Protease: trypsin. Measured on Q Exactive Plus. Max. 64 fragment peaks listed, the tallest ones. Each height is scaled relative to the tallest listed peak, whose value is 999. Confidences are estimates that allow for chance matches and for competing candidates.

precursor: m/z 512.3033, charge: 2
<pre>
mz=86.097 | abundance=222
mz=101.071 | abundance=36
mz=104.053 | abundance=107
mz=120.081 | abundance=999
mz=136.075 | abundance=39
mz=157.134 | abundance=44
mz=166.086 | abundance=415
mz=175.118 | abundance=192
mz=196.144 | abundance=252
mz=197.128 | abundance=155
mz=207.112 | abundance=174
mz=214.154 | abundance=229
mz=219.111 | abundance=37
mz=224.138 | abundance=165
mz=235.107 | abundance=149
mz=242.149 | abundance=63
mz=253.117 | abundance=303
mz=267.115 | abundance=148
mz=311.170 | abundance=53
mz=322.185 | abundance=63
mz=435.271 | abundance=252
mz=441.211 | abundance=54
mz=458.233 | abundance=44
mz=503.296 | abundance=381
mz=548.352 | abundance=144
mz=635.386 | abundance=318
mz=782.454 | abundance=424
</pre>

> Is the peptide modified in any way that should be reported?
None to report.

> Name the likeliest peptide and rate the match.
  QLFSILFR, very high

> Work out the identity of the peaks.
- 86.097: imm(L/I)
- 101.071: a1
- 120.081: imm(F)
- 175.118: y1
- 207.112: FS-CO internal
- 214.154: a2
- 224.138: b2-H2O
- 235.107: FS internal
- 242.149: b2
- 322.185: y2
- 435.271: y3
- 503.296: precursor-H2O^2
- 548.352: y4
- 635.386: y5
- 782.454: y6

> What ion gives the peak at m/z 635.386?
Ion y5 is the peak at m/z 635.386: the last 5 residues (SILFR), charge 1+.

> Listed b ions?
b2.

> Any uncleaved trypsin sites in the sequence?
No, none.

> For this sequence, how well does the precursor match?
Referenced to the computed m/z of 512.3029, the error is +0.7 ppm.